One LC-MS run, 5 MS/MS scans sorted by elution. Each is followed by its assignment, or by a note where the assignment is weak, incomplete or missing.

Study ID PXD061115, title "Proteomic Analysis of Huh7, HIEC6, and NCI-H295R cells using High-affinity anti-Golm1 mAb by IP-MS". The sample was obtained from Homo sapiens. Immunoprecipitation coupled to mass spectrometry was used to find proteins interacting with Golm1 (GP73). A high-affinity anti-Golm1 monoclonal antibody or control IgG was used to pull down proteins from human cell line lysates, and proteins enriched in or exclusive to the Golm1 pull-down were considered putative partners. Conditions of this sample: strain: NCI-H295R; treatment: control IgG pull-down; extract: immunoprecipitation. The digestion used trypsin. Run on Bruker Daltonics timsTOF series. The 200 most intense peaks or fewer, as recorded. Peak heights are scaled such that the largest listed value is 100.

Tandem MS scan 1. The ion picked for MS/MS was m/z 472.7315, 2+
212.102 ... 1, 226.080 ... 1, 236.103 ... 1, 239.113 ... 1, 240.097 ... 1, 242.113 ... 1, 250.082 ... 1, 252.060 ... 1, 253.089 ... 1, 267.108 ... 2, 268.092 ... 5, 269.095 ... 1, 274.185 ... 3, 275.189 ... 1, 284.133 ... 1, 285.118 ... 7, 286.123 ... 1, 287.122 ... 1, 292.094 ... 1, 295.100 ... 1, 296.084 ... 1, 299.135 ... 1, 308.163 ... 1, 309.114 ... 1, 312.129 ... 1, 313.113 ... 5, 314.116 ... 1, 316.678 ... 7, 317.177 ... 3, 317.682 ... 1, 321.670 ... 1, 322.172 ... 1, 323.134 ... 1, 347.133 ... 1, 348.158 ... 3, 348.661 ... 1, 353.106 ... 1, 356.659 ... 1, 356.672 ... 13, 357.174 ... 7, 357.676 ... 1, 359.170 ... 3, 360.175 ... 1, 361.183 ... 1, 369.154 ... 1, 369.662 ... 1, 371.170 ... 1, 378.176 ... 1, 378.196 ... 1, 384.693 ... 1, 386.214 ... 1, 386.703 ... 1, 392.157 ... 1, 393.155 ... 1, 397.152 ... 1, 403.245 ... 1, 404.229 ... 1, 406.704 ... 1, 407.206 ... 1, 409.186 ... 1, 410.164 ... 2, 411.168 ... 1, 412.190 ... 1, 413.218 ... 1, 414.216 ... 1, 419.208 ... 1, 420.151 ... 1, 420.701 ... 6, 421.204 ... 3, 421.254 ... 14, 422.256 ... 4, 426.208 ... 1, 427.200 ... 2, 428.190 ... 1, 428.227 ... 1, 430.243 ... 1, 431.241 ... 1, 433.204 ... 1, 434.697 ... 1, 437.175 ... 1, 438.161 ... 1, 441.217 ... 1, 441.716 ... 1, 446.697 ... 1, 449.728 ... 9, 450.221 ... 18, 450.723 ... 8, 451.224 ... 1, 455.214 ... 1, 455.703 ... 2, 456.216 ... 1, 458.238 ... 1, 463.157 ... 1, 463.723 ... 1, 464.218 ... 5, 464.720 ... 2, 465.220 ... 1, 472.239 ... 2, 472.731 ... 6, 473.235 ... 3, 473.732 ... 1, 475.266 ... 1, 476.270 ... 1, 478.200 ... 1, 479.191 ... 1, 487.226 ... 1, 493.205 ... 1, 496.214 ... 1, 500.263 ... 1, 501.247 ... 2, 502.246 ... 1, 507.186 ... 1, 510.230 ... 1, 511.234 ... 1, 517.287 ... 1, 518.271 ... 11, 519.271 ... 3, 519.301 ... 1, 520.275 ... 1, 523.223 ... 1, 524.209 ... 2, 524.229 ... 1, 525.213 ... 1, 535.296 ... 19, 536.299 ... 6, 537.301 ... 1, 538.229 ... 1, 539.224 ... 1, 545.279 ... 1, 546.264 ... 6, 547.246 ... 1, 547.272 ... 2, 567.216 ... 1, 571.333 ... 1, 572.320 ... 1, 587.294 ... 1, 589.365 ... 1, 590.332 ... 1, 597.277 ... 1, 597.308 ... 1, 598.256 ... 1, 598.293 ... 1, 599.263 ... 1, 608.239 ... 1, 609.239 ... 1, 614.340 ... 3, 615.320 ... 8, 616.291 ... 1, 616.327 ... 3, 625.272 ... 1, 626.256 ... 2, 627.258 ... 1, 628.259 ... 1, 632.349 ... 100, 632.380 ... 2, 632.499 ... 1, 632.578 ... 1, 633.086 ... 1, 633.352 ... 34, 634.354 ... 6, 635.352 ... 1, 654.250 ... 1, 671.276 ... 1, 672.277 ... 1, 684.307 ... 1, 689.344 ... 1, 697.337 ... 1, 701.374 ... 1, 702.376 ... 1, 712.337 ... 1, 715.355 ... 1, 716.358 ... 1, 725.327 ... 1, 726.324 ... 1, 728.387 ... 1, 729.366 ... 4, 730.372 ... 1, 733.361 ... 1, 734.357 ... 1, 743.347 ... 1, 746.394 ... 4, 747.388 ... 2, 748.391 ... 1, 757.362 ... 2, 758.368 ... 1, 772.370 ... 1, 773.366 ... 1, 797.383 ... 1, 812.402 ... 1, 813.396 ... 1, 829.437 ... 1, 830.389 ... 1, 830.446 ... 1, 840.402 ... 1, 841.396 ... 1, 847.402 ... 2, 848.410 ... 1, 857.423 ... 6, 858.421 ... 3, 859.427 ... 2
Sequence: N[-17.0265]TNPNFVR (60%); NTN[-17.0265]PNFVR (10%); anything else (30%)
Interpreted peaks, taking the likeliest candidate:
m/z 274.185: y2
m/z 421.254: y3
m/z 535.296: y4
m/z 632.349: y5
m/z 316.678: y5++
m/z 746.394: y6
m/z 313.113: b3
m/z 410.164: b4
m/z 524.209: b5
m/z 671.276: b6
m/z 403.245: y3-H2O
m/z 404.229: y3-NH3
m/z 517.287: y4-H2O
m/z 518.271: y4-NH3
m/z 615.320: y5-NH3
m/z 308.163: y5-NH3++
m/z 729.366: y6-NH3
m/z 295.100: b3-H2O
m/z 296.084: b3-NH3
m/z 392.157: b4-H2O
m/z 507.186: b5-NH3
m/z 654.250: b6-NH3
m/z 285.118: a3
m/z 496.214: a5
m/z 463.723: parent-H2O++
m/z 464.218: parent-NH3++
m/z 472.731: parent++
m/z 212.102: int NP
m/z 359.170: int PNF
m/z 361.183: int NFV
m/z 458.238: int PNFV
m/z 275.189: y2 iso1
m/z 286.123: a3 iso1
m/z 314.116: b3 iso1
m/z 317.177: y5++ iso1
m/z 317.682: y5++ iso2
m/z 360.175: int PNF iso1
m/z 411.168: b4 iso1
m/z 422.256: y3 iso1
m/z 464.720: parent-NH3++ iso1
m/z 465.220: parent-NH3++ iso2
m/z 473.235: parent++ iso1
m/z 473.732: parent++ iso2
m/z 519.271: y4-NH3 iso1
m/z 520.275: y4-NH3 iso2
m/z 525.213: b5 iso1
m/z 536.299: y4 iso1
m/z 537.301: y4 iso2
m/z 616.327: y5-NH3 iso1
m/z 672.277: b6 iso1
m/z 730.372: y6-NH3 iso1

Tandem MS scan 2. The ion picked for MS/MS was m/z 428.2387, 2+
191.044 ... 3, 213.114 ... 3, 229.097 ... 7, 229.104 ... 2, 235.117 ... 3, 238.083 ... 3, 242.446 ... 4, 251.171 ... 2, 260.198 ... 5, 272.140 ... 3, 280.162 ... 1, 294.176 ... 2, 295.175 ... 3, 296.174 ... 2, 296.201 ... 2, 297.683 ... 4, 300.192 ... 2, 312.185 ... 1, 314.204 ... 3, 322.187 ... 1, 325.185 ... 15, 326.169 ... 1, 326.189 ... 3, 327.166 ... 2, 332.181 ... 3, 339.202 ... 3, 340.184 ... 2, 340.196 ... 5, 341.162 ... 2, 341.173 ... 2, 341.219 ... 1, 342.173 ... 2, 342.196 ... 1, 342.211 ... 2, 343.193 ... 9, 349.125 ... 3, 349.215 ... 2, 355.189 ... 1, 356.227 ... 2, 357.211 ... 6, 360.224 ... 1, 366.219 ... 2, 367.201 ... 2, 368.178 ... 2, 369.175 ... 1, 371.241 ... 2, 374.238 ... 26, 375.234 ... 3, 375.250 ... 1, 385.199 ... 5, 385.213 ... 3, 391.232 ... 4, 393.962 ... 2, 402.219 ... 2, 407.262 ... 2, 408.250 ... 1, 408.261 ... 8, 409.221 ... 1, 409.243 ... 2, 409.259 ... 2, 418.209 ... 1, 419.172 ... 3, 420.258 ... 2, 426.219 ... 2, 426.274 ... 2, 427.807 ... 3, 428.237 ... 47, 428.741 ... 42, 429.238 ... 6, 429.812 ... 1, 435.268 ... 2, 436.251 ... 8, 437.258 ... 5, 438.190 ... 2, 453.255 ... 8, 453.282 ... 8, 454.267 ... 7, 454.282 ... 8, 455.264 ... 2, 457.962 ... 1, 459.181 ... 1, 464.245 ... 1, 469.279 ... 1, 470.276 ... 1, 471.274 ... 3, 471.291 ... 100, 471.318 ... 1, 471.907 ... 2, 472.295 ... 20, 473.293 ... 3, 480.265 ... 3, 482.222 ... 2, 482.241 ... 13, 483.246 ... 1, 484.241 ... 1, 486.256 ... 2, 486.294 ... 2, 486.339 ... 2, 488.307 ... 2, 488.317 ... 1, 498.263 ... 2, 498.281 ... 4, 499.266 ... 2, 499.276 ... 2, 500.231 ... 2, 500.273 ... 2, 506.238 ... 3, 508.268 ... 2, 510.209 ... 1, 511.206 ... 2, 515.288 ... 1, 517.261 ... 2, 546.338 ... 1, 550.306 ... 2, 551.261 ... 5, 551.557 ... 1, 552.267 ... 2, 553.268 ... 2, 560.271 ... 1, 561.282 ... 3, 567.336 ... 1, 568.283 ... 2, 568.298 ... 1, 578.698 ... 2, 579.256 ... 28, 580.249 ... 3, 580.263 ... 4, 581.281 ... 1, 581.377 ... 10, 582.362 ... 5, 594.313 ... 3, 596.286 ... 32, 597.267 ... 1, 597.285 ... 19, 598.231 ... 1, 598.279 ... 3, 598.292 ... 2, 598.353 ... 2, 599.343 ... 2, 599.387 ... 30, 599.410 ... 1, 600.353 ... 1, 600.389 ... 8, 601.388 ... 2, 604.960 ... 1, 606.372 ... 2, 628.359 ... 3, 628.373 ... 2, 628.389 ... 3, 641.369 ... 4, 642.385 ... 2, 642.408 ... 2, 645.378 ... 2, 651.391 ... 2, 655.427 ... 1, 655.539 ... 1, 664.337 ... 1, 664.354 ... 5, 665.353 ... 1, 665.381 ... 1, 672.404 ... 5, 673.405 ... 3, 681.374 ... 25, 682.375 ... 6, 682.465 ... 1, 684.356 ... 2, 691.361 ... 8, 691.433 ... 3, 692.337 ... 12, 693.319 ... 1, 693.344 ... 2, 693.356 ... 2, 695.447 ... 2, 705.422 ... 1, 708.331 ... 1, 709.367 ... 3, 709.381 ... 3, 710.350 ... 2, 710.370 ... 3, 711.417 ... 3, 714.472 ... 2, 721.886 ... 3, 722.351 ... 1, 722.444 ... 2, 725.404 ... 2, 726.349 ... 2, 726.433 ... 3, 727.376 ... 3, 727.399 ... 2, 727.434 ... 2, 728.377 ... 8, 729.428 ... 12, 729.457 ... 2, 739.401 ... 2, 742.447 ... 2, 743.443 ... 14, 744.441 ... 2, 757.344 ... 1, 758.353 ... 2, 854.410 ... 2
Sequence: not identified

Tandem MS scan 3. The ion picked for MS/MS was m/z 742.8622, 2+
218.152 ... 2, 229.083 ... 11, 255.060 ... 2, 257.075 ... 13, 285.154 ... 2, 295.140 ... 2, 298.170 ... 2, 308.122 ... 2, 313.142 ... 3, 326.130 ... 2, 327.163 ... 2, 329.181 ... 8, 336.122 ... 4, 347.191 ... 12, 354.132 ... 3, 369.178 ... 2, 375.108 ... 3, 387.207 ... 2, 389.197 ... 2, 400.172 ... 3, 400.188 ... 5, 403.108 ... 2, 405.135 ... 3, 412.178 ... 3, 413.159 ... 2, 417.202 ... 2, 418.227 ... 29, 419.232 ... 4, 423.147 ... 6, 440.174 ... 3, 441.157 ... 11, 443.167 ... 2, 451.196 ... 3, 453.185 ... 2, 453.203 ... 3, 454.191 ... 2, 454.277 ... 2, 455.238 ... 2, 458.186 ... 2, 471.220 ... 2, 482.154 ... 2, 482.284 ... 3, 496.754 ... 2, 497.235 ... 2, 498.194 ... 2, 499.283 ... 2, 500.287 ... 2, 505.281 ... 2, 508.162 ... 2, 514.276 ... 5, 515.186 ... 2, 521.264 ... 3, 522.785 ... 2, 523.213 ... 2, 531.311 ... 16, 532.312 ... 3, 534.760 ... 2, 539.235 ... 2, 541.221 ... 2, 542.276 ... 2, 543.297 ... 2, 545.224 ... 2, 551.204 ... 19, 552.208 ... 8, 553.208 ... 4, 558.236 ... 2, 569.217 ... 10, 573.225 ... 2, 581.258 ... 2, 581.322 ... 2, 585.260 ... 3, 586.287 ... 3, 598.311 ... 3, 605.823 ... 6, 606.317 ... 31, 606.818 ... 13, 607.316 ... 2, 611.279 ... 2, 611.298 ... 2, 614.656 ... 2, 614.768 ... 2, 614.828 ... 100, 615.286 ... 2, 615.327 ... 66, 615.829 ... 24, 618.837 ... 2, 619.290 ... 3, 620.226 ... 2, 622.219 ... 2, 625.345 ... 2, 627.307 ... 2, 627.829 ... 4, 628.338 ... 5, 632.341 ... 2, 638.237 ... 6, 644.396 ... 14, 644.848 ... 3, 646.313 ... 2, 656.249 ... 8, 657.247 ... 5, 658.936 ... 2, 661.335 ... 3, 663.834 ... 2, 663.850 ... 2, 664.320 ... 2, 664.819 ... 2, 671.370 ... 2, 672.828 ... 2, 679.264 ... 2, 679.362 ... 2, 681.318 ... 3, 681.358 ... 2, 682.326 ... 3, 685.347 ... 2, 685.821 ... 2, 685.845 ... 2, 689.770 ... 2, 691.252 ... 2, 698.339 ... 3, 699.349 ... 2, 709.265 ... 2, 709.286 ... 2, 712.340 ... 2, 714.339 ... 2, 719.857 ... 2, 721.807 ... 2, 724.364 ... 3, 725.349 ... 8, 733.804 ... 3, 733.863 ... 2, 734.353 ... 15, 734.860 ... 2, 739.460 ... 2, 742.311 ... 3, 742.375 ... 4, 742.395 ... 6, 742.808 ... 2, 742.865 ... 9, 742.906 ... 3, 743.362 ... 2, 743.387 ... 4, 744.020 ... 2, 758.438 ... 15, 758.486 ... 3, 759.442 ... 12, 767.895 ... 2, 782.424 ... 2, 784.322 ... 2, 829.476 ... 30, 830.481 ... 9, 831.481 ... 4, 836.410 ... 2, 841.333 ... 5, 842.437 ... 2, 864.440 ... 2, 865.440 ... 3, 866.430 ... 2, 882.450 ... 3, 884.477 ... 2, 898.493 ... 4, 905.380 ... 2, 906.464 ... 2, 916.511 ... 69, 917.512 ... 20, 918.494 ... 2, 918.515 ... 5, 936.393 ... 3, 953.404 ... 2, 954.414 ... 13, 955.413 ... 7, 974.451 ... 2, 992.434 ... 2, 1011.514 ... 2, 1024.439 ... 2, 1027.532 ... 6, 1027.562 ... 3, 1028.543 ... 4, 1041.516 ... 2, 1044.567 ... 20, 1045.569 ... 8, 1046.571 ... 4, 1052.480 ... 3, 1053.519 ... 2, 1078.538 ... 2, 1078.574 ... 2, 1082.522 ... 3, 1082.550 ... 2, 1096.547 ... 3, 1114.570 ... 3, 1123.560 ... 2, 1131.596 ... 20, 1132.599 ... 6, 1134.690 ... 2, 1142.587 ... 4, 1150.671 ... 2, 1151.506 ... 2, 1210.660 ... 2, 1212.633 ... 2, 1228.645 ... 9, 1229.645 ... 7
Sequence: [+26.0157]-DDPSQSANLLAEAK (90%)
Modifications: an acetaldehyde adduct on the N-terminus
Interpreted peaks:
m/z 218.152: y2
m/z 347.191: y3
m/z 418.227: y4
m/z 531.311: y5
m/z 644.396: y6
m/z 758.438: y7
m/z 829.476: y8
m/z 916.511: y9
m/z 1044.567: y10
m/z 522.785: y10++
m/z 1131.596: y11
m/z 1228.645: y12
m/z 614.828: y12++
m/z 257.075: b2
m/z 354.132: b3
m/z 441.157: b4
m/z 569.217: b5
m/z 656.249: b6
m/z 841.333: b8
m/z 954.414: b9
m/z 329.181: y3-H2O
m/z 898.493: y9-H2O
m/z 1027.532: y10-NH3
m/z 514.276: y10-NH3++
m/z 1114.570: y11-NH3
m/z 605.823: y12-H2O++
m/z 606.317: y12-NH3++
m/z 663.834: y13-NH3++
m/z 423.147: b4-H2O
m/z 551.204: b5-H2O
m/z 638.237: b6-H2O
m/z 936.393: b9-H2O
m/z 229.083: a2
m/z 326.130: a3
m/z 541.221: a5
m/z 733.863: parent-H2O++
m/z 734.353: parent-NH3++
m/z 742.865: parent++
m/z 471.220: int PSQSA
m/z 585.260: int PSQSAN
m/z 419.232: y4 iso1
m/z 532.312: y5 iso1
m/z 552.208: b5-H2O iso1
m/z 553.208: b5-H2O iso2
m/z 606.818: y12-NH3++ iso1
m/z 607.316: y12-NH3++ iso2
m/z 615.327: y12++ iso1
m/z 615.829: y12++ iso2
m/z 657.247: b6 iso1
m/z 734.860: parent-NH3++ iso1
m/z 743.362: parent++ iso1
m/z 759.442: y7 iso1
m/z 830.481: y8 iso1
m/z 831.481: y8 iso2
m/z 917.512: y9 iso1
m/z 918.515: y9 iso2
m/z 955.413: b9 iso1
m/z 1028.543: y10-NH3 iso1
m/z 1045.569: y10 iso1
m/z 1046.571: y10 iso2
m/z 1132.599: y11 iso1
m/z 1229.645: y12 iso1

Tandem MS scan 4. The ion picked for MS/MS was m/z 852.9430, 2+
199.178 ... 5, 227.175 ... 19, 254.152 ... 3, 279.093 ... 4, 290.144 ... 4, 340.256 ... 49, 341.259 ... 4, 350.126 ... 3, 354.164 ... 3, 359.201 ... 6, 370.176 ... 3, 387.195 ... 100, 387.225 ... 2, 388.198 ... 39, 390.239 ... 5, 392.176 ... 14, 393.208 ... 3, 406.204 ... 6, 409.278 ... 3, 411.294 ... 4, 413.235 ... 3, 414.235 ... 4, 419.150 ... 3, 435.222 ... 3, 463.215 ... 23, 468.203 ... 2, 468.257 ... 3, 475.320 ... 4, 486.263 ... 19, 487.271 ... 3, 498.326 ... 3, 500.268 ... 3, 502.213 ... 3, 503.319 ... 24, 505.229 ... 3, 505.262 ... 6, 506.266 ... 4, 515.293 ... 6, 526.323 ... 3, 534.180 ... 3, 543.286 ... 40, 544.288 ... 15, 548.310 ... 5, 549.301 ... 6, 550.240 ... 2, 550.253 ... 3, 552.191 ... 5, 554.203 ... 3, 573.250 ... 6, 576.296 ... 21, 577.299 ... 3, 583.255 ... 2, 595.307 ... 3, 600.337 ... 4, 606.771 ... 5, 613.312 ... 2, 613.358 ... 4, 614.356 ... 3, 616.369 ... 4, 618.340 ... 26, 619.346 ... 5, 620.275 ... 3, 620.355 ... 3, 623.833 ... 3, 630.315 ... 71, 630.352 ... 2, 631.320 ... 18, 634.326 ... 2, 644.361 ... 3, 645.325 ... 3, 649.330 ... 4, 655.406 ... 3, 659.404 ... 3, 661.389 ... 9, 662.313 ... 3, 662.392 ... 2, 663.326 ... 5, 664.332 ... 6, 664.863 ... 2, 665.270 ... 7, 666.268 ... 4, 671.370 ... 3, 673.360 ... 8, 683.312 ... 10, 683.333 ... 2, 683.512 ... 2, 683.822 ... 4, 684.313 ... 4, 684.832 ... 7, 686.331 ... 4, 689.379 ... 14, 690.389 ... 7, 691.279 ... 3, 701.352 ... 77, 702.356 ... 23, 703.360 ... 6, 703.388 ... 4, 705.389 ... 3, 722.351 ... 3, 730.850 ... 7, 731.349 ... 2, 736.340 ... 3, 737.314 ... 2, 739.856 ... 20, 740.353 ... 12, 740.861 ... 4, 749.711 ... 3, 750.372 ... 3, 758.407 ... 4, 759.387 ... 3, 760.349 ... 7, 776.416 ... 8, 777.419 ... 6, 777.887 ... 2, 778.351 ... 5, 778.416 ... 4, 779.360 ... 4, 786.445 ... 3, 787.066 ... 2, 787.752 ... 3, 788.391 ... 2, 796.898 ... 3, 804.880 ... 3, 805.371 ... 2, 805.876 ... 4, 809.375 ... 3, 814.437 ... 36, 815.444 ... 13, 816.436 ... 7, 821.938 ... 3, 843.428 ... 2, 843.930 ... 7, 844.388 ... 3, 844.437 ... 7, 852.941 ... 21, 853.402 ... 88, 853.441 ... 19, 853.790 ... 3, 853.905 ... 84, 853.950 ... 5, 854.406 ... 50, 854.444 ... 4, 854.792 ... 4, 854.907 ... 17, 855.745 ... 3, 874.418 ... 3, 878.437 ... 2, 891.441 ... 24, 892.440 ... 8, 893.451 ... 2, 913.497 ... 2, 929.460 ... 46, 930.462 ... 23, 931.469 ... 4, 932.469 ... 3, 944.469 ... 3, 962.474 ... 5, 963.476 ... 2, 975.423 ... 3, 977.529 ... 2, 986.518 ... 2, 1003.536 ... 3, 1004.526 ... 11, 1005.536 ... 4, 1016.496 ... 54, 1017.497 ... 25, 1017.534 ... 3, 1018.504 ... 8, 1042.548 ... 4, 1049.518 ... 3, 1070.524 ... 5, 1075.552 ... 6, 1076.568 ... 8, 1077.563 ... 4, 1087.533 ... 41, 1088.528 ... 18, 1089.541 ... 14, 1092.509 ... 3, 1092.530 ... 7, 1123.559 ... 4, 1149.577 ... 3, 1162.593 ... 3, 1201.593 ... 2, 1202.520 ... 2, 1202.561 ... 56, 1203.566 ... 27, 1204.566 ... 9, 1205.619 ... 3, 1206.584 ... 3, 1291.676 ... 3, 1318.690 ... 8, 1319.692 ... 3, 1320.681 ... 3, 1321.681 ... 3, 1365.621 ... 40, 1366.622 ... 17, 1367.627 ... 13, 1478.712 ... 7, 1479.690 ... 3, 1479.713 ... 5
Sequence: LLIYGASN[+0.9840]LEDGVPSR (25%); anything else (75%)
Interpreted peaks:
m/z 359.201: y3
m/z 515.293: y5
m/z 630.315: y6
m/z 1202.561: y12
m/z 1365.621: y13
m/z 683.312: y13++
m/z 1478.712: y14
m/z 739.856: y14++
m/z 227.175: b2
m/z 340.256: b3
m/z 503.319: b4
m/z 1075.552: b10
m/z 730.850: y14-H2O++
m/z 613.358: b6-H2O
m/z 199.178: a2
m/z 843.930: parent-H2O++
m/z 852.941: parent++
m/z 390.239: int LIY
m/z 341.259: b3 iso1
m/z 614.356: b6-H2O iso1
m/z 631.320: y6 iso1
m/z 731.349: y14-H2O++ iso1
m/z 740.353: y14++ iso1
m/z 740.861: y14++ iso2
m/z 844.437: parent-H2O++ iso1
m/z 853.441: parent++ iso1
m/z 853.950: parent++ iso2
m/z 854.444: parent++ iso3
m/z 1203.566: y12 iso1
m/z 1204.566: y12 iso2
m/z 1366.622: y13 iso1
m/z 1367.627: y13 iso2
m/z 1479.713: y14 iso1

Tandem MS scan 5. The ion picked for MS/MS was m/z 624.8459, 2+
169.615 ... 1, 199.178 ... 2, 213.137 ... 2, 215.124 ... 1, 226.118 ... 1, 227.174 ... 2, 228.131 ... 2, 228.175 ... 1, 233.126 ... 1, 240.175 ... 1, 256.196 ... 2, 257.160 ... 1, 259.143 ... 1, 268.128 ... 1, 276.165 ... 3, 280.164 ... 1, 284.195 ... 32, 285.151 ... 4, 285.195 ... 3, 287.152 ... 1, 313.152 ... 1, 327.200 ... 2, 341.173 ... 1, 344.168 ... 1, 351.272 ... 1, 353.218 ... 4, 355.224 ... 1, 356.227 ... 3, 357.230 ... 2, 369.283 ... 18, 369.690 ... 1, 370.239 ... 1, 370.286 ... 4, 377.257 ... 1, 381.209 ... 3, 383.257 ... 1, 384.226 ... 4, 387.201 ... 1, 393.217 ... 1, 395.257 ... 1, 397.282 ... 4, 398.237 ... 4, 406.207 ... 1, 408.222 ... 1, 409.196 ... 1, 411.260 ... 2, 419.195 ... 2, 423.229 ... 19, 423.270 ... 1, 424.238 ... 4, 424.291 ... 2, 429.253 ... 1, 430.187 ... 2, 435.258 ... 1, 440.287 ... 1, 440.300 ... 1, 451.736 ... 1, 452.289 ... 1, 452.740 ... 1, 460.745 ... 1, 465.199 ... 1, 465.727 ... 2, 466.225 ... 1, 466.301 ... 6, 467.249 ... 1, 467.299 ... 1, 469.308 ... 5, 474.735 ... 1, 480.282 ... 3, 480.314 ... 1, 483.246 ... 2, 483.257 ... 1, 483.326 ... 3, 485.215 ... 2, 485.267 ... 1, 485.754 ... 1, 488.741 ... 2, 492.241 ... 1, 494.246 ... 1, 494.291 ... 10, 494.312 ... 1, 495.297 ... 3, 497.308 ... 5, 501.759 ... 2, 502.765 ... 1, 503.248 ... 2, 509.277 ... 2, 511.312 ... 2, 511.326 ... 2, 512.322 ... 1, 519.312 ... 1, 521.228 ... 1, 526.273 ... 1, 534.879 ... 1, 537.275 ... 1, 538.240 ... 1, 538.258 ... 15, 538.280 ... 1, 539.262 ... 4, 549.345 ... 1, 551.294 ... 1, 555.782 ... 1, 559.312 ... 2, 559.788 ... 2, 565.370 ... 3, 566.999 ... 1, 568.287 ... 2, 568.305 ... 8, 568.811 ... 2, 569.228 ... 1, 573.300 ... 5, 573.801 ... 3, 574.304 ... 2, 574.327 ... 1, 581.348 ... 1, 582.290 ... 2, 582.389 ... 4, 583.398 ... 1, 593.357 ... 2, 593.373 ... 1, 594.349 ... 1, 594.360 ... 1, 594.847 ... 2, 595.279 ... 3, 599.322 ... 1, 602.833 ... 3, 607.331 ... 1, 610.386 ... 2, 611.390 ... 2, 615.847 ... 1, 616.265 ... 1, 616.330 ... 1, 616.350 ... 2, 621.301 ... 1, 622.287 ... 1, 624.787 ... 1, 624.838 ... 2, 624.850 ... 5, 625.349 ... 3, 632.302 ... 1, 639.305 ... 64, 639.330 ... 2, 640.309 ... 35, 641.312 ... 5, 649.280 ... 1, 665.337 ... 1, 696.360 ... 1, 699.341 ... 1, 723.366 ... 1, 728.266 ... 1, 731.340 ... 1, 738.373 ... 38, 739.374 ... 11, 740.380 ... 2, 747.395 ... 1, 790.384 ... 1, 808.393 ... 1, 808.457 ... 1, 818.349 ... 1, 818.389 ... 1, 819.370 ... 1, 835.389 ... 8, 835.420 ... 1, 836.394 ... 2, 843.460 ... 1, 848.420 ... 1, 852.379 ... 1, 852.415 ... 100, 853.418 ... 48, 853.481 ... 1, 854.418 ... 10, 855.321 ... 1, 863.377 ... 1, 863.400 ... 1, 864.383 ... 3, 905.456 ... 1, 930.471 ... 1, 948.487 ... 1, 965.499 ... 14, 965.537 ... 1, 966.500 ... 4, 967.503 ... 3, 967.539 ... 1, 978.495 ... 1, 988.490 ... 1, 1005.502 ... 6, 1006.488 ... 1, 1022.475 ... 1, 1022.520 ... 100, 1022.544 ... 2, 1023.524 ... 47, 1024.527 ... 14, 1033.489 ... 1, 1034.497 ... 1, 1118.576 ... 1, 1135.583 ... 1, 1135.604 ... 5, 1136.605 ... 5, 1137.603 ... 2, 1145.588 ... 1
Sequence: LLGINVTDFTR (99%)
Modifications: none
Interpreted peaks:
m/z 276.165: y2
m/z 423.229: y3
m/z 538.258: y4
m/z 639.305: y5
m/z 738.373: y6
m/z 369.690: y6++
m/z 852.415: y7
m/z 965.499: y8
m/z 483.257: y8++
m/z 1022.520: y9
m/z 1135.604: y10
m/z 568.305: y10++
m/z 227.174: b2
m/z 284.195: b3
m/z 397.282: b4
m/z 610.386: b6
m/z 406.207: y3-NH3
m/z 521.228: y4-NH3
m/z 621.301: y5-H2O
m/z 835.389: y7-NH3
m/z 474.735: y8-NH3++
m/z 1005.502: y9-NH3
m/z 503.248: y9-NH3++
m/z 1118.576: y10-NH3
m/z 559.788: y10-NH3++
m/z 494.291: b5-NH3
m/z 593.357: b6-NH3
m/z 808.457: b8-H2O
m/z 199.178: a2
m/z 369.283: a4
m/z 582.389: a6
m/z 615.847: parent-H2O++
m/z 616.330: parent-NH3++
m/z 624.850: parent++
m/z 228.131: int IN
m/z 285.151: int GIN
m/z 327.200: int INV
m/z 398.237: int LGIN
m/z 370.286: a4 iso1
m/z 495.297: b5-NH3 iso1
m/z 539.262: y4 iso1
m/z 568.811: y10++ iso1
m/z 611.390: b6 iso1
m/z 625.349: parent++ iso1
m/z 640.309: y5 iso1
m/z 641.312: y5 iso2
m/z 739.374: y6 iso1
m/z 740.380: y6 iso2
m/z 836.394: y7-NH3 iso1
m/z 853.418: y7 iso1
m/z 854.418: y7 iso2
m/z 966.500: y8 iso1
m/z 967.503: y8 iso2
m/z 1023.524: y9 iso1
m/z 1024.527: y9 iso2
m/z 1136.605: y10 iso1
m/z 1137.603: y10 iso2